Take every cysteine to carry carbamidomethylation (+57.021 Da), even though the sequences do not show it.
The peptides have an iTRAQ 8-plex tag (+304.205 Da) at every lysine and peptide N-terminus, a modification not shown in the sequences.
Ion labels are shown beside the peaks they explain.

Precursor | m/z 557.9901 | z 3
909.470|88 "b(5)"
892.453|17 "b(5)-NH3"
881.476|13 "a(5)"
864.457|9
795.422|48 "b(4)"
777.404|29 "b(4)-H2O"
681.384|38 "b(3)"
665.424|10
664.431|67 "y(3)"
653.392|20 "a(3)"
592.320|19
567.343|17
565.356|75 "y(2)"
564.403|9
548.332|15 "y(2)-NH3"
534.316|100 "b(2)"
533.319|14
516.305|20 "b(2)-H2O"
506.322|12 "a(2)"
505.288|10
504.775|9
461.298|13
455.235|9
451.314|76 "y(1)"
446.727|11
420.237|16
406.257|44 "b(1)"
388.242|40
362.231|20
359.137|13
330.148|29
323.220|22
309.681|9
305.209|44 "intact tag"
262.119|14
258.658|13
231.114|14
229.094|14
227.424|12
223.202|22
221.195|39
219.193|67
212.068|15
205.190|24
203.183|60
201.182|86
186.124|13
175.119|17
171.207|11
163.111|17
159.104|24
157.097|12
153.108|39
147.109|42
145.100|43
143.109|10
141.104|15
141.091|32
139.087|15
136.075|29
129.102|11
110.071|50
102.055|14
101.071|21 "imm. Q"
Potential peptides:
- TQFNNVVNK, probability 99%
Elemental formula: C60[13C]14H122N20[15N]2O21
Theoretical neutral mass: 1670.9565 Da
Precursor error: -4.8 ppm
Intensity explained: 41%
Bonds covered: 8 of 8
Protein's organism: Capra hircus
Residues whose order the peaks leave open: none

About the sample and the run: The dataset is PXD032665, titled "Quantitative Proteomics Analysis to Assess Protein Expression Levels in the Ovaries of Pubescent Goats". The origin of the sample is Capra hircus. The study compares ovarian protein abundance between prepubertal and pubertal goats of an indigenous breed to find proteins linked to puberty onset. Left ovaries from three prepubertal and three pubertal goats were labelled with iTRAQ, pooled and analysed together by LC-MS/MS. Sample details: strain: Anhui white goat; material: ovary; itraq mix: prepubertal and pubertal ovaries. The sample was digested using trypsin. Spectra were acquired on Q Exactive HF.